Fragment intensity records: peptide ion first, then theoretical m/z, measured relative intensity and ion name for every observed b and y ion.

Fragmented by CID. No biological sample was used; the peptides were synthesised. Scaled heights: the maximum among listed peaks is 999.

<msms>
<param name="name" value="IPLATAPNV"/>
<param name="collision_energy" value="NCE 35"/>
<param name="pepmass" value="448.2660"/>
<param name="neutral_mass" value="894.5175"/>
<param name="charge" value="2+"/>
<MZ>211.144 232.129 324.228 329.182 395.265 400.219 496.313 501.267 567.350 572.304 664.403 685.388 778.446</MZ>
<h>34 52 34 655 86 534 620 52 913 17 86 52 999</h>
<ann>"b2" "y2" "b3" "y3" "b4" "y4" "b5" "y5" "b6" "y6" "b7" "y7" "b8"</ann>
</msms>

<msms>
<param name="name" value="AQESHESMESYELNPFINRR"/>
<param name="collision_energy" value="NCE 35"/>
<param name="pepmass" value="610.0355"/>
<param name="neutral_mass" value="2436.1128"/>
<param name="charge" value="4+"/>
<MZ>200.103 223.135 329.146 385.159 401.738 441.239 450.679 458.759 513.263 515.301 553.237 556.944 558.347 579.823 585.954 640.248 661.354 674.655 682.279 703.665 705.415 746.680 755.008 761.312 769.311 789.366 802.468 818.333 834.912 878.428 900.352 942.949 1029.595 1116.426</MZ>
<h>60 20 20 30 20 130 70 110 30 450 30 50 120 420 20 70 579 10 20 140 999 679 10 40 509 30 20 10 60 40 90 10 60 20</h>
<ann>"b2" "y3^2" "b3" "b7^2" "y6^2" "y10^3" "b8^2" "y7^2" "y12^3" "y8^2" "b5" "y13^3" "y4" "y9^2" "y14^3" "b11^2" "y10^2" "y16^3" "b6" "y17^3" "y5" "y18^3" "b19^3" "b13^2" "b7" "y19^3" "y6" "b14^2" "y13^2" "y14^2" "b8" "y15^2" "y8" "b10"</ann>
</msms>

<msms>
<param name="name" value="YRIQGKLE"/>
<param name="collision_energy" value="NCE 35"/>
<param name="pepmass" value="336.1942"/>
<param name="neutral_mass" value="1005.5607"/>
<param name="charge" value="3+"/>
<MZ>148.060 160.589 195.123 217.132 223.634 261.145 281.161 287.663 309.672 320.172 344.205 373.719 389.239 422.256 430.261 433.256 446.261 574.320</MZ>
<h>50 20 40 40 10 60 360 90 30 549 270 30 30 639 100 220 999 60</h>
<ann>"y1" "b2^2" "y3^2" "b3^2" "y4^2" "y2" "b4^2" "y5^2" "b5^2" "b2" "y6^2" "b6^2" "y3" "y7^2" "b7^2" "b3" "y4" "y5"</ann>
</msms>

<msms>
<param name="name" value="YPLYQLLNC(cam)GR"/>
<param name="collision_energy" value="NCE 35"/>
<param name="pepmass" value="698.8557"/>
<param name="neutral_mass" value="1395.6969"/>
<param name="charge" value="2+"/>
<MZ>232.140 261.123 374.207 392.171 430.724 506.214 512.256 537.271 568.798 617.324 619.298 665.329 732.382 778.413 860.441 891.497 1005.540 1023.504 1136.588 1222.593 1233.641</MZ>
<h>40 150 290 170 10 649 30 230 60 999 669 220 729 200 949 170 80 919 430 20 30</h>
<ann>"y2" "b2" "b3" "y3" "y7^2" "y4" "y8^2" "b4" "y9^2" "y10^2" "y5" "b5" "y6" "b6" "y7" "b7" "b8" "y8" "y9" "b10" "y10"</ann>
</msms>

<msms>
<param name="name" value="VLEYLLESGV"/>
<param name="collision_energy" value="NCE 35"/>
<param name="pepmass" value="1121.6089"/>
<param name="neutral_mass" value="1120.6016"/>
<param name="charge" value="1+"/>
<MZ>504.266 505.266 617.350 618.350 731.434 780.414 860.476 909.456 947.508 1004.530 1022.540</MZ>
<h>30 30 50 230 450 70 999 100 669 779 50</h>
<ann>"y5" "b4" "y6" "b5" "b6" "y7" "b7" "y8" "b8" "b9" "y9"</ann>
</msms>

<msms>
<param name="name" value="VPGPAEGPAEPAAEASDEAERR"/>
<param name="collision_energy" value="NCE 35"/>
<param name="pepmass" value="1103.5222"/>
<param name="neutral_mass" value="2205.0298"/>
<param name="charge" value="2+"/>
<MZ>331.220 531.300 551.282 608.304 651.308 660.342 751.348 776.394 799.874 828.385 892.906 905.436 928.424 933.438 976.951 1005.462 1016.466 1053.988 1062.481 1073.526 1204.555 1273.606 1301.608 1344.643 1430.651 1546.702 1655.762 1675.745 1875.824</MZ>
<h>20 20 20 10 30 130 10 20 30 210 30 100 30 50 110 999 10 50 20 60 10 40 170 10 20 100 50 20 10</h>
<ann>"y2" "y4" "b6" "b7" "y12^2" "y5" "y14^2" "b9" "y15^2" "y16^2" "y17^2" "b10" "y18^2" "y8" "y19^2" "y20^2" "b21^2" "y21^2" "y9" "b12" "y11" "b14" "y12" "b15" "y13" "b17" "y16" "b18" "b20"</ann>
</msms>

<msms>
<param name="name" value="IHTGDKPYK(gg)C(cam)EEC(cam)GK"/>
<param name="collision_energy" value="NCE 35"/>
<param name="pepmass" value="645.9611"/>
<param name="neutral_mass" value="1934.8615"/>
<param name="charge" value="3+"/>
<MZ>204.134 251.150 352.198 364.165 493.208 512.713 524.246 577.801 594.245 622.250 642.771 706.818 722.338 764.332 782.281 786.859 792.843 843.367 895.385 912.457 1024.419 1284.535</MZ>
<h>10 519 60 80 40 30 20 30 20 40 10 130 20 30 80 50 360 999 50 20 20 30</h>
<ann>"y2" "b2" "b3" "y3" "y4" "y7^2" "b5" "b9^2" "y8^2" "y5" "y9^2" "y10^2" "b11^2" "y11^2" "y6" "b12^2" "y12^2" "y13^2" "b14^2" "b8" "y7" "y9"</ann>
</msms>

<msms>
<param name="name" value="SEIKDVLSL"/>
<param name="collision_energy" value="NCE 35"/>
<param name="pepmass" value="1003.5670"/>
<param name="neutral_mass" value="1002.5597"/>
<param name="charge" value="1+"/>
<MZ>330.166 431.286 458.261 573.288 672.356 674.408 785.440 787.492 872.472</MZ>
<h>40 10 50 230 559 150 999 280 629</h>
<ann>"b3" "y4" "b4" "b5" "b6" "y6" "b7" "y7" "b8"</ann>
</msms>

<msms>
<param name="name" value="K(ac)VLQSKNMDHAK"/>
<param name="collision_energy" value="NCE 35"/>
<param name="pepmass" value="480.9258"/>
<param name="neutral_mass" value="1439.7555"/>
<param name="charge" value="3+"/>
<MZ>147.113 218.150 270.181 299.682 301.142 355.209 358.163 363.729 383.265 420.751 422.211 465.727 470.236 511.324 529.756 543.784 586.298 598.356 601.276 612.314 635.832 647.832 715.319 726.451 840.494 843.414 930.446</MZ>
<h>20 50 240 20 10 230 60 30 90 40 30 100 100 60 100 160 999 160 100 100 270 100 200 40 10 10 50</h>
<ann>"y1" "y2" "b2" "b5^2" "y5^2" "y3" "y6^2" "b6^2" "b3" "b7^2" "y7^2" "y8^2" "y4" "b4" "y9^2" "b9^2" "y10^2" "b5" "y5" "b10^2" "y11^2" "b11^2" "y6" "b6" "b7" "y7" "y8"</ann>
</msms>